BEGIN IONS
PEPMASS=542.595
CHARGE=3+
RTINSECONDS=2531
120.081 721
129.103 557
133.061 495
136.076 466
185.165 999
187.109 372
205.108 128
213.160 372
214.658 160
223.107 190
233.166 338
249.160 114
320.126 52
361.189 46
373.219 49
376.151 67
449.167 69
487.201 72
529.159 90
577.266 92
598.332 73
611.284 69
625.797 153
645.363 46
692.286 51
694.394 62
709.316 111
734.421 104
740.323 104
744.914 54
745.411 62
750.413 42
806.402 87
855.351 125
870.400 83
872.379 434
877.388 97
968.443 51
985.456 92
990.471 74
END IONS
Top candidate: FIDPYINKEDDEK
Confidence: 0.90
Elemental formula: C73H108N16O26 | Calculated monoisotopic mass: 1624.7621 Da | Matched intensity: 35% | Source protein: Uncharacterized protein (PF3D7_1149400, Q8IHM9) | Position in protein: 163-175 | Taxon: Plasmodium falciparum | Residues the ladder does not order: F1-D3, N7-K13
Fragment matches:
| m/z | ion |
|---|---|
| 120.081 | imm F |
| 129.103 | y1-H2O |
| 136.076 | imm Y |
| 233.166 | a2 |
| 376.151 | DPY internal |
| 577.266 | y9++ |
| 625.797 | y10++ |
| 877.388 | y7 |
| 990.471 | y8 |

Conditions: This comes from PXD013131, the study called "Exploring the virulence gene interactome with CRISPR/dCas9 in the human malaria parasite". The analysed material came from Plasmodium falciparum 3D7. Recorded for this sample: strain: 3D7. The digest was prepared with trypsin. Spectra were acquired by HCD fragmentation; the instrument was Q Exactive HF-X.